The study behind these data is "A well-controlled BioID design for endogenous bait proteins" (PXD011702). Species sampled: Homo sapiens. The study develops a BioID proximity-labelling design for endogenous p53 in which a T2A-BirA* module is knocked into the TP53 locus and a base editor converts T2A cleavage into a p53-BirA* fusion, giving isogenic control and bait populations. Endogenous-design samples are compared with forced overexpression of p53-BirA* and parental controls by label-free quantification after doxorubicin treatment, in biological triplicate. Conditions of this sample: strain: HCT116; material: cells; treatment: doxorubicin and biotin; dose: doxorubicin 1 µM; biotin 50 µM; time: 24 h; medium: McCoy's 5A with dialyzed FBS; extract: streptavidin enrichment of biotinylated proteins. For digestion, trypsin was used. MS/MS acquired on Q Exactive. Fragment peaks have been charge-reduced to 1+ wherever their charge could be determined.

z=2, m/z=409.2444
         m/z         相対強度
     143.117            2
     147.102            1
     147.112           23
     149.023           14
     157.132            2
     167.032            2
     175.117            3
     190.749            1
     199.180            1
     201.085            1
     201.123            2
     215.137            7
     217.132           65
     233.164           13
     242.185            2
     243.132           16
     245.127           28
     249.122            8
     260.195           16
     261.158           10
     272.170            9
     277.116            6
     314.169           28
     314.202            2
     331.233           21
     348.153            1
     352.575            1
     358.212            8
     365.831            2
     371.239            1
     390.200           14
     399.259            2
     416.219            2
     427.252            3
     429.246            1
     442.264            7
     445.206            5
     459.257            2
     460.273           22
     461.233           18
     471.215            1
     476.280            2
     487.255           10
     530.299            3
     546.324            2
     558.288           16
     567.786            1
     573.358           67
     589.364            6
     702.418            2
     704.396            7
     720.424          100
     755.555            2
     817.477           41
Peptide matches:
1. PFIEALK | 99%
Modified residues: none; Monoisotopic mass: 816.4745 Da; Bond coverage: 6 of 6; Protein: E1A-binding protein p400 (EP400, Q96L91); Taxon: Homo sapiens; Residues the ladder does not order: none
Peak labels: 147.112 = y1+ +K, 260.195 = y2+ +L, 331.233 = y3+ +A, 460.273 = y4+ +E, 573.358 = y5+ +I, 720.424 = y6+ +F, 245.127 = b2+ +PF, 358.212 = b3+ +I, 487.255 = b4+ +E, 558.288 = b5+ +A, 242.185 = y2-H2O+, 314.202 = y3-NH3+, 442.264 = y4-H2O+, 702.418 = y6-H2O+, 217.132 = a2+, 459.257 = a4+, 817.477 = prec+, 201.085 = internal EA, 215.137 = internal IE-CO, 233.164 = internal FI-CO, 243.132 = internal IE, 261.158 = internal FI, 314.169 = internal IEA, 390.200 = internal FIE, 427.252 = internal IEAL